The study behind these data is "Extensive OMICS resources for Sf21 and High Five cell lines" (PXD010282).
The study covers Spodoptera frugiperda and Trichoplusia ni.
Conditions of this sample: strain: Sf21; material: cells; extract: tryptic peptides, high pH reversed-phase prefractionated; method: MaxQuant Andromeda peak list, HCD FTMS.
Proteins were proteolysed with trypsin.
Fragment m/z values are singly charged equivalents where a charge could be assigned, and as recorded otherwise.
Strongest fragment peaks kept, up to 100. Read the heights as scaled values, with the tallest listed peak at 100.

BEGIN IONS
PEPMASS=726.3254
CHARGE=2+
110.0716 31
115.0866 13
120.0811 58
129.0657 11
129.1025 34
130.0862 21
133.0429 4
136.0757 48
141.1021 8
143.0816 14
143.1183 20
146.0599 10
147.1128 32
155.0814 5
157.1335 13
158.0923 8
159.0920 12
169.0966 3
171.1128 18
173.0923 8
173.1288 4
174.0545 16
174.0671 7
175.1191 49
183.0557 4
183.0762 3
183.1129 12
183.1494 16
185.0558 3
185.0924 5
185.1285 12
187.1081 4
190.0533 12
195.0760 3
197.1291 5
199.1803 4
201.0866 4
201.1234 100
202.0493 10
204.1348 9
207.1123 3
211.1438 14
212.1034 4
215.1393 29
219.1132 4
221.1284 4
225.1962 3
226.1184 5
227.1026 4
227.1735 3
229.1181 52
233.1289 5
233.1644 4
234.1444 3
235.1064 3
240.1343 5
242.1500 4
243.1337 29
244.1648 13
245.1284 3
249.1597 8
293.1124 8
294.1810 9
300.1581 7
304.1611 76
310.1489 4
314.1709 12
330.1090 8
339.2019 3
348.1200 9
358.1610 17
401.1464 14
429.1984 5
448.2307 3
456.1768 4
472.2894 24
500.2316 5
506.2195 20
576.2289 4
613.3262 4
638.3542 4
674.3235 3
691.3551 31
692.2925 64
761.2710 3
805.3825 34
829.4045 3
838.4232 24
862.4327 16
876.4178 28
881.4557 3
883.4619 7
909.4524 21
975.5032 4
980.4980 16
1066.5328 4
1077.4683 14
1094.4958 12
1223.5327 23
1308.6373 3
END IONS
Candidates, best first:
1. DLEW[+31.9898]AIWSDER: probable, 90%
PTMs: dioxidation on W4
Elemental formula: C64H90N16O23
Monoisotopic mass: 1450.6365 Da
Precursor mass error: -0.2 ppm
Bonds covered: 8 of 10
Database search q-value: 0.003
Measured neutral mass: 1450.636 Da
Matched peaks: a2 at 201.1234 | y2 at 304.1611 | y5 at 692.2925 | b2 at 229.1181 | y1 at 175.1191 | y6 at 805.3825 | y7 at 876.4178 | y9 at 1223.5327 | y4 at 506.2195 | b3 at 358.1610 | y8-NH3 at 1077.4683 | y8 at 1094.4958 | immonium W at 159.0920 | y1-NH3 at 158.0923 | b4 at 576.2289